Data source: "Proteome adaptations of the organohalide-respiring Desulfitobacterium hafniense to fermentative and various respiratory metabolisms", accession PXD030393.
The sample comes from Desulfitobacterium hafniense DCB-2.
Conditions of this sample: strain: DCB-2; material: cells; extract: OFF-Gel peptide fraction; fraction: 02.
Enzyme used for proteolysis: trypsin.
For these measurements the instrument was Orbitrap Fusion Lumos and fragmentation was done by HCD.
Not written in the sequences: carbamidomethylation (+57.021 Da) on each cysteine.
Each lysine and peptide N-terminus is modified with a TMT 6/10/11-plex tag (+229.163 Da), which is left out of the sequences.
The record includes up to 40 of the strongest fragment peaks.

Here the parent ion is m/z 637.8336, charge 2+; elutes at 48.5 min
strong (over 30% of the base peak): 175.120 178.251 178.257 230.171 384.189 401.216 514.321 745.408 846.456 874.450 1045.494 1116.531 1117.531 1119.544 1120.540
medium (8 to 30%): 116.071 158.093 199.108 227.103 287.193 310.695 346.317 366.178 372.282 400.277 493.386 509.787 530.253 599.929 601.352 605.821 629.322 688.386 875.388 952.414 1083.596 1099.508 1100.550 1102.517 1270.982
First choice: GINSSGEPER
Certainty: almost certain, 99%
Mods: only the fixed ones
Calculated monoisotopic mass: 1273.6465 Da
Mass error: +4.8 ppm
Bond coverage: 8 of 9
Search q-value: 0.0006
Organism: Desulfitobacterium hafniense
Precursor neutral mass: 1273.653 Da
Specificity: one end was not made by the enzyme
Residues the ladder does not order: P8-E9
Identified fragments: 158.09 is y1-NH3, 175.12 is y1, 199.11 is int. EP-CO, 227.10 is int. EP, 230.17 is intact tag, 287.19 is b1, 372.28 is a2, 384.19 is y3-NH3, 400.28 is b2, 401.22 is y3, 514.32 is b3, 601.35 is b4, 629.32 is precursor-NH3²⁺, 688.39 is b5, 745.41 is b6, 846.46 is a7, 874.45 is b7, 875.39 is y8, 1100.55 is b9